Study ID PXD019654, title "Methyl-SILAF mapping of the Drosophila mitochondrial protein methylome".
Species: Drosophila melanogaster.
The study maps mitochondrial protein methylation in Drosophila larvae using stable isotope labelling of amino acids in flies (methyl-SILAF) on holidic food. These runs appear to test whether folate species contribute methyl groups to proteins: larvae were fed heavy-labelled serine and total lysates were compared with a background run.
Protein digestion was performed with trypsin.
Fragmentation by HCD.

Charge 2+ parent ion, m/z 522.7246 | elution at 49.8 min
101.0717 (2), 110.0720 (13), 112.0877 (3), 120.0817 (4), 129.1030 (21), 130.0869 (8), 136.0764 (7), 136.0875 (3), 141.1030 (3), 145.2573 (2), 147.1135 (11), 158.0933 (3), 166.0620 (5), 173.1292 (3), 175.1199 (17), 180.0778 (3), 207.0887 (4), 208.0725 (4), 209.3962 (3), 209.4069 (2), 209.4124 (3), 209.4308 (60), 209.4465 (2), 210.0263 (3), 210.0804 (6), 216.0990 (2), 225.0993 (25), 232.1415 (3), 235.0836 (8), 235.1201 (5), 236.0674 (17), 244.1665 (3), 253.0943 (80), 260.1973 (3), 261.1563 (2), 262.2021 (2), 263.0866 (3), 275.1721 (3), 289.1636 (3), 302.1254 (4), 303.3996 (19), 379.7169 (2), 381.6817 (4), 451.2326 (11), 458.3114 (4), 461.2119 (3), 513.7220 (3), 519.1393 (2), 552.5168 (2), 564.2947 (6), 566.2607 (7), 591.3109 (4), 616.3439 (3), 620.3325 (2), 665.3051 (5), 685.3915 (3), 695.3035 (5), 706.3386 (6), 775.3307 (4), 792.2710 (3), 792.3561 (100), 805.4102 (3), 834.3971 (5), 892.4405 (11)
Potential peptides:
1. DHPEDFER: 99%
Modified residues: none
Theoretical neutral mass: 1043.4308 Da
Cleavages seen: 5 of 7
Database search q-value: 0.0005
What each peak is:
175.1199  y1
451.2326  y3
566.2607  y4
695.3035  y5
792.3561  y6
253.0943  b2
158.0933  y1-NH3
775.3307  y6-NH3
235.0836  b2-H2O
225.0993  a2
513.7220  precursor-H2O(2+)
235.1201  HP internal
110.0720  imm(H)
112.0877  imm(R-NH3)
120.0817  imm(F)